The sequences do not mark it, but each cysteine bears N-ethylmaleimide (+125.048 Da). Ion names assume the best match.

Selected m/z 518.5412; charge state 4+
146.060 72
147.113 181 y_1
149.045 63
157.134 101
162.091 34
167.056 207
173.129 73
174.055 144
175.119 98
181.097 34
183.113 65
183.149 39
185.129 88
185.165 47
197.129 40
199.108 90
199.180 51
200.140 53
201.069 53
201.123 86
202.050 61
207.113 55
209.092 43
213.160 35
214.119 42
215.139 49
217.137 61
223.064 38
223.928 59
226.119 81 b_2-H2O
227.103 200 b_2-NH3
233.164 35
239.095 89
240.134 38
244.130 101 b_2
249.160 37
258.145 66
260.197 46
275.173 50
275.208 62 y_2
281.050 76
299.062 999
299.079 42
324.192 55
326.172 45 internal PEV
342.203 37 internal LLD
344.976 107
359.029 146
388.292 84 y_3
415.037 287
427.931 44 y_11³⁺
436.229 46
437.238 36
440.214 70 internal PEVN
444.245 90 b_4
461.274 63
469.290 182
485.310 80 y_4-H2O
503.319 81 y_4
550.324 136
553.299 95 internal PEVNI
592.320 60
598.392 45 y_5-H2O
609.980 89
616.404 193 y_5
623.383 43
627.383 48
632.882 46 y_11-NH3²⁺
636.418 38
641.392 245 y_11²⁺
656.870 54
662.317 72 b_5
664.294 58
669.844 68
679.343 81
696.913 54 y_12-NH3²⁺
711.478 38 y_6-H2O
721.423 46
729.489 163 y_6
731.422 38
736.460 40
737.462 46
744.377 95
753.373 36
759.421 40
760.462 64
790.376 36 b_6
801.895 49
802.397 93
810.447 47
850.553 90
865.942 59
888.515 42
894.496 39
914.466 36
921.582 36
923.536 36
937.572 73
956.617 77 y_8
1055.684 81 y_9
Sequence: DKTVW(+31.99)QPEVNILLDLKK
P(correct): 90%
Theoretical neutral mass: 2070.1361 Da; Explained intensity: 28%; Cleavages seen: 12 of 16; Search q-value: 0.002; Protein match: Methionine--tRNA ligase, cytoplasmic (MetRS, A1ZBE9); Location: 915-931

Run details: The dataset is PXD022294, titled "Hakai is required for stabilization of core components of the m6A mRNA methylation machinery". Sample from Drosophila melanogaster. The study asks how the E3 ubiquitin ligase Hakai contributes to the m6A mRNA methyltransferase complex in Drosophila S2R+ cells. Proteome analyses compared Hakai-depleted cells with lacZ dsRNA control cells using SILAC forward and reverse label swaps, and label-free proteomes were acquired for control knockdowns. Proteolysis was carried out with trypsin. Fragmentation: HCD; instrument: Q Exactive Plus.